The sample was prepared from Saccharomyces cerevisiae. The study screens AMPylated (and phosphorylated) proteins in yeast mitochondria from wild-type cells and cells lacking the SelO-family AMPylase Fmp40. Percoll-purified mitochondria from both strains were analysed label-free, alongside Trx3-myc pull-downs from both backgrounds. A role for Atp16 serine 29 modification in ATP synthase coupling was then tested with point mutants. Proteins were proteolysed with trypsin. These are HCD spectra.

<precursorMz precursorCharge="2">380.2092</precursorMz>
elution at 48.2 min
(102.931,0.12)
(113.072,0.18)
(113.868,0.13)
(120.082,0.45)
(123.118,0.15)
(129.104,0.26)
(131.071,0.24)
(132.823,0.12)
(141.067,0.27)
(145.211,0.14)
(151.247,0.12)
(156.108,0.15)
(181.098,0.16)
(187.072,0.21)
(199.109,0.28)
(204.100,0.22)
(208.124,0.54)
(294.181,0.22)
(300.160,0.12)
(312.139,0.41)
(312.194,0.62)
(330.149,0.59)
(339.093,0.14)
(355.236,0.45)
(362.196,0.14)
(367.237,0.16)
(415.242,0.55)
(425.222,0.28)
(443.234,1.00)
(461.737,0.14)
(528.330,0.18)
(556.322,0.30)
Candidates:
1. IPTMLNA (confidence 0.80)
2. anything else (confidence 0.20)
Observed mass: 758.404 Da
Peak identities:
* 204.100 = y2
* 312.194 = b3
* 443.234 = b4
* 556.322 = b5
* 187.072 = y2-NH3
* 300.160 = y3-NH3
* 294.181 = b3-H2O
* 425.222 = b4-H2O
* 312.139 = int(PTM-H2O)
* 330.149 = int(PTM)